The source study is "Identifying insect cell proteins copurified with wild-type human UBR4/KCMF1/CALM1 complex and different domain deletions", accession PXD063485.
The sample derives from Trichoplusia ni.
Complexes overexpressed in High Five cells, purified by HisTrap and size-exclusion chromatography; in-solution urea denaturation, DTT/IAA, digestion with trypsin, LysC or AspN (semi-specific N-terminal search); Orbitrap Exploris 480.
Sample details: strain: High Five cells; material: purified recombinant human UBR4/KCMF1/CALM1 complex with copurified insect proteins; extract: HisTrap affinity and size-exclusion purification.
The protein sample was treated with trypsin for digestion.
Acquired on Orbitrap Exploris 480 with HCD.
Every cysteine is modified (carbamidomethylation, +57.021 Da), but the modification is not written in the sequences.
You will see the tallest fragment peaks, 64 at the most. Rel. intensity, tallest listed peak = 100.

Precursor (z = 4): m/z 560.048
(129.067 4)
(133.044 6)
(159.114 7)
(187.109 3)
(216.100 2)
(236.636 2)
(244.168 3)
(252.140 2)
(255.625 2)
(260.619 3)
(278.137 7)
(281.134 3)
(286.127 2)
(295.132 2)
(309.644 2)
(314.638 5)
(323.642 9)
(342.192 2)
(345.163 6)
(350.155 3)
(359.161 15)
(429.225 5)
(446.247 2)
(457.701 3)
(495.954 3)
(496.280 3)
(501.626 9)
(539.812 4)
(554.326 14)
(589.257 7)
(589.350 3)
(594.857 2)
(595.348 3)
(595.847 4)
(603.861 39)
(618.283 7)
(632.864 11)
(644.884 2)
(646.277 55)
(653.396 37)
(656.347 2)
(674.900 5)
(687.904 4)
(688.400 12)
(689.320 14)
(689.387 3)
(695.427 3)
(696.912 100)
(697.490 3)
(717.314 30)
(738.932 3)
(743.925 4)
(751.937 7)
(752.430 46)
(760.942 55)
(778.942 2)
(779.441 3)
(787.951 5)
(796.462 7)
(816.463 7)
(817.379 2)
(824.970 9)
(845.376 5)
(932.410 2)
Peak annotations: y(2) at 244.168, y(6) at 695.427, y(10)^2+ at 554.326, y(11)^2+ at 603.861, y(12)^2+ at 653.396, y(13)^2+ at 696.912, y(14)^2+ at 760.942, y(15)^2+ at 796.462, y(16)^2+ at 824.970, b(4) at 342.192, b(5) at 429.225, b(6) at 589.257, b(6)^2+ at 295.132, b(7) at 646.277, b(7)^2+ at 323.642, b(8) at 717.314, b(8)^2+ at 359.161, b(9) at 845.376, b(10) at 932.410, y(11)-H2O^2+ at 594.857, y(11)-NH3^2+ at 595.348, y(12)-NH3^2+ at 644.884, y(13)-H2O^2+ at 687.904, y(13)-NH3^2+ at 688.400, y(14)-H2O^2+ at 751.937, y(14)-NH3^2+ at 752.430, y(15)-NH3^2+ at 787.951, y(16)-NH3^2+ at 816.463, b(6)-H2O^2+ at 286.127, b(7)-H2O^2+ at 314.638, b(8)-H2O^2+ at 350.155, b(10)-H2O^2+ at 457.701, a(7) at 618.283, a(8) at 689.320, a(9) at 817.379, int AG at 129.067, int SV-CO at 159.114, int SV at 187.109, int QS at 216.100, immonium C(cam) at 133.044, y(11)-NH3^2+ isotope at 595.847
Sequences that fit:
1. GRAGSCGAQSVVANARPRPTPK (confidence 99%)
Modified residues: only the fixed ones
Theoretical neutral mass: 2236.1607 Da
Share of listed intensity explained: 86%
Protein: La-related protein 1-like (LOC113508673, A0A7E5X2W4)
Protein's organism: Trichoplusia ni
Neutral mass: 2236.163 Da
Stretches of unproven order: G1-G4, A13-R16, P17-T20, P21-K22